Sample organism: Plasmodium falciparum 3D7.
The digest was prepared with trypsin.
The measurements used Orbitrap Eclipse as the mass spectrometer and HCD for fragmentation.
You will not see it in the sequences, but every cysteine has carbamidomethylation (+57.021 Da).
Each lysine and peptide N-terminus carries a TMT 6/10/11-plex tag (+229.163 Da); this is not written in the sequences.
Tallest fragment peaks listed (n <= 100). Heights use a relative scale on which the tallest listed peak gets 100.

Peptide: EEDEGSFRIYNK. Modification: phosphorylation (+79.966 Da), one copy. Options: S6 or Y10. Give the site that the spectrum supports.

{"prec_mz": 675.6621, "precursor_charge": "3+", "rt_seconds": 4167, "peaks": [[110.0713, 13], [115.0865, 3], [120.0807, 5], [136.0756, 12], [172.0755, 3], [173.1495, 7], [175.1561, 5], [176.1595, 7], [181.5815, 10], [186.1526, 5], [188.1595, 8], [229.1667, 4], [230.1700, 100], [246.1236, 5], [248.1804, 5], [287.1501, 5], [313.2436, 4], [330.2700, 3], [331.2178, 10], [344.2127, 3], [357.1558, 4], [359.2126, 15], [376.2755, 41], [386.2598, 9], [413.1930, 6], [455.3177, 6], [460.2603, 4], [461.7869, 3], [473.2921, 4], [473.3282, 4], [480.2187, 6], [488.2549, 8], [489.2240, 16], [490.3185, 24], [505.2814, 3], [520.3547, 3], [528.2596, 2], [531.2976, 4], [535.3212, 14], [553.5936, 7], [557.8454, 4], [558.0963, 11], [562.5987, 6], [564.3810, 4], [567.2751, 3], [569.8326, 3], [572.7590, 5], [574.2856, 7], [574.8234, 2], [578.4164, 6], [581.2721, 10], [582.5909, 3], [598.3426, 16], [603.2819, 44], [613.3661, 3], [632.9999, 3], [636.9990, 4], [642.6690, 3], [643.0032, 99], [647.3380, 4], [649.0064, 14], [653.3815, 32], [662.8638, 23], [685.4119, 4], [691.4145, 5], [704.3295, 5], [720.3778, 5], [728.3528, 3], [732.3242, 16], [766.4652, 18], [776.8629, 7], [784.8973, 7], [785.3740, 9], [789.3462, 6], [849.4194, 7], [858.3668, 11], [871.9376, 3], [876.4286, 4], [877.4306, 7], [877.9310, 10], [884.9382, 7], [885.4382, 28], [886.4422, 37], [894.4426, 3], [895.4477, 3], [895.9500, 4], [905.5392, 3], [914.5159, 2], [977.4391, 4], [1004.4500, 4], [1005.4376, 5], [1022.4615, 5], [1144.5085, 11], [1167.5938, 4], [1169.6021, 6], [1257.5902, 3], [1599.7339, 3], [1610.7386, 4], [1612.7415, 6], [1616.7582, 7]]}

Localization to S6 is in line with y6++ at 535.3212, y3 at 653.3815 and y4 at 766.4652; localization to Y10 is not. The modification sits at S6, so the peptide is EEDEGS[Phospho]FRIYNK.

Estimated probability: 99%
Annotation: 120.0807 = imm F | 136.0756 = imm Y | 230.1700 = tag ion | 331.2178 = a1 | 359.2126 = b1 | 376.2755 = y1 | 460.2603 = a2 | 461.7869 = y5++ | 473.2921 = y2-NH3 | 488.2549 = b2 | 490.3185 = y2 | 535.3212 = y6++ | 569.8326 = y7-H3PO4++ | 581.2721 = b8-H3PO4++ | 598.3426 = y8-H3PO4++ | 603.2819 = b3 | 643.0032 = parent-H3PO4+++ | 653.3815 = y3 | 662.8638 = y9-H3PO4++ | 704.3295 = a4 | 720.3778 = y10-H3PO4++ | 732.3242 = b4 | 766.4652 = y4 | 784.8973 = y11-H3PO4++ | 789.3462 = b5 | 858.3668 = b6-H3PO4 | 905.5392 = y5-NH3 | 1005.4376 = b7-H3PO4